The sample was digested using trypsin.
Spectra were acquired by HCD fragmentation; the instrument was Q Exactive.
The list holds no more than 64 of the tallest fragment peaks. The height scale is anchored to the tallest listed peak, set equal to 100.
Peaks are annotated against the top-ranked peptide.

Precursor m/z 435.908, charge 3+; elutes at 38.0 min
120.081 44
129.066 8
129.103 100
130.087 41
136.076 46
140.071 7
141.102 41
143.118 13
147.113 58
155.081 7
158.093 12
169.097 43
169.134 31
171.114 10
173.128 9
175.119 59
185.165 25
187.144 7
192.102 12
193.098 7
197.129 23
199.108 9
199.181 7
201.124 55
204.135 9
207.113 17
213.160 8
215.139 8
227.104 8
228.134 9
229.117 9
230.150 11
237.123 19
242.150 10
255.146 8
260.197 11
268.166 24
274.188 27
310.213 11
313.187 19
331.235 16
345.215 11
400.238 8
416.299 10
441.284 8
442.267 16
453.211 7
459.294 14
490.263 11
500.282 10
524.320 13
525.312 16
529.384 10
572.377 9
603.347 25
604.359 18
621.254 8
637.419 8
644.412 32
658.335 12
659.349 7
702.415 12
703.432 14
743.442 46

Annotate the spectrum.
147.113 y1 +K
260.197 y2 +I
331.235 y3 +A
459.294 y4 +Q
230.150 y4^2
572.377 y5 +I
621.254 b5
129.103 y1-18
130.087 y1-17
441.284 y4-18
442.267 y4-17

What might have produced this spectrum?
M[Oxidation]SKEEIIQAIK
Estimated probability: 99%

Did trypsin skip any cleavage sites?
The enzyme failed to cut after K3, giving a count of 1.

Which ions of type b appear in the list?
b5.

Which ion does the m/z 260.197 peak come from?
m/z 260.197 is identified as y2, representing the last 2 residues (IK), charge 1+.

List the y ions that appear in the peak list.
y1, y2, y3, y4 and y5.